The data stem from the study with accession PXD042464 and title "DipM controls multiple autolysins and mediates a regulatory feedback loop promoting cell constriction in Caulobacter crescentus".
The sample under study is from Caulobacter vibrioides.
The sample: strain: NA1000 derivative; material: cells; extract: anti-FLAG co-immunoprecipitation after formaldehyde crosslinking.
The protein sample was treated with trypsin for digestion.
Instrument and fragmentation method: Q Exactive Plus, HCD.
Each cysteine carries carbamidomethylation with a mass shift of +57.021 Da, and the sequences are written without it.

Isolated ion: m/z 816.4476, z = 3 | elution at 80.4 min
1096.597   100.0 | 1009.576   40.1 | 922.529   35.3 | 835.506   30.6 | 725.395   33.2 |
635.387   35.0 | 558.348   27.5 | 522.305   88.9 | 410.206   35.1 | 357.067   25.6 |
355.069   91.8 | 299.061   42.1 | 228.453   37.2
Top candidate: QQLGVQALSIANQSSSSILSLFR (90%)
Mods: none
Monoisotopic mass: 2446.3180 Da
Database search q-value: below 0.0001
Measured neutral mass: 2446.321 Da
Residues the ladder does not order: Q1-A7, L8-Q13, S17-I18, S20-R23
Interpreted peaks:
mz,ion
410.206,b4-NH3
522.305,y4
635.387,y5
725.395,b7
835.506,y7
922.529,y8
1009.576,y9
1096.597,y10